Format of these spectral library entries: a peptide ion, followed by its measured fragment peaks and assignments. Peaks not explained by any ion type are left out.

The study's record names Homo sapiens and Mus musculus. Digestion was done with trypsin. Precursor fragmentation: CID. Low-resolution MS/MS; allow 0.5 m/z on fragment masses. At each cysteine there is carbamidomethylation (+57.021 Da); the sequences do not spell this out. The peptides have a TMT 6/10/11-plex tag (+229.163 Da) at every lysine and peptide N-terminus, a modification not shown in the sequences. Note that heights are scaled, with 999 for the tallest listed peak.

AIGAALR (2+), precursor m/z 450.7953
158.04 102 y1-NH3
175.06 469 y1
273.13 61 a1
288.09 36 y2
301.13 109 b1
342.14 44 y3-NH3
386.16 26 a2
414.22 117 b2
415.25 28 b2 isotope
441.84 310 prec-H2O++
487.16 68 y5
542.24 361 b4
543.33 33 b4 isotope
600.30 187 y6
601.30 34 y6 isotope
613.27 999 b5
614.36 176 b5 isotope
698.41 92 a6
726.31 575 b6
727.32 148 b6 isotope
Chance of being right: 90%

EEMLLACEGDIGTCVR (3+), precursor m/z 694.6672
434.23 151 y3
458.62 316 b6++
535.10 413 y4
536.11 107 y4 isotope
574.12 247 y5-H2O
583.59 100 y10++
592.07 999 y5
593.13 224 y5 isotope
619.04 100 b3 or y11++
689.16 180 b10++
732.24 350 b4 or y13++
745.60 636 b11++
774.40 623 b12++
820.18 98 y7
824.99 183 b13++
845.50 546 b5
877.26 207 y8
916.27 498 b6
917.24 299 b6 isotope
954.52 463 b15++
1076.39 150 b7
Chance of being right: 99%